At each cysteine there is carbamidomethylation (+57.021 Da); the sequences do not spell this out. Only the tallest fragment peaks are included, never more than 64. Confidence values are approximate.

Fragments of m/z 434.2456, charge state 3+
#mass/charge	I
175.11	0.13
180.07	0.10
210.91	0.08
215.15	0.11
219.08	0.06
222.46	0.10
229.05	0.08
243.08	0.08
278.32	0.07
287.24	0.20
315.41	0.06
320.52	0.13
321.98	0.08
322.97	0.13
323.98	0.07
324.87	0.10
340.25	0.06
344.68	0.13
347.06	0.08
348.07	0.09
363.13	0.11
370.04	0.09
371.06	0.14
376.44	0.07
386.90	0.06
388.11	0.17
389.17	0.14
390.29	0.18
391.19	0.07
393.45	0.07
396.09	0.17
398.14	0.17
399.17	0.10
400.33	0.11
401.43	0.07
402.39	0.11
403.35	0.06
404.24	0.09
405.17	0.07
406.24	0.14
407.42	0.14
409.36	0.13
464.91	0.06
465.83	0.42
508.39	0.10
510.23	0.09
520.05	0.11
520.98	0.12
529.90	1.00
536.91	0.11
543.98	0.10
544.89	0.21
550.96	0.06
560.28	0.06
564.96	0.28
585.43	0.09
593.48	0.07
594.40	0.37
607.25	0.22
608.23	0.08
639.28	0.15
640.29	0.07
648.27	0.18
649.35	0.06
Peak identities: 175.11 [y1 +R]; 344.68 [y5(2+)]; 409.36 [y6(2+) +E]; 465.83 [y7(2+) +I]; 529.90 [y8(2+) +K]; 594.40 [y9(2+) +E]; 243.08 [b2 +LE]; 215.15 [a2]
Assignment: LEKIEDELRR (prob. 99%)
Modified residues: none
Molecular formula: C55H97N17O19
Error: +0.2 ppm
Matched intensity: 28%
Backbone bonds with an ion: 6 of 9
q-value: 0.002
Observed mass: 1299.715 Da
Stretches of unproven order: D6-R9

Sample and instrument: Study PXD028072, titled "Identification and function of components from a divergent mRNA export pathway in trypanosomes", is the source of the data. In terms of species, the sample is from Trypanosoma cruzi Dm28c. Recorded for this sample: strain: Dm28c; genotype: wild type. The proteins underwent trypsin digestion. Measured on LTQ Orbitrap XL ETD. Fragment tolerance: 0.5 m/z.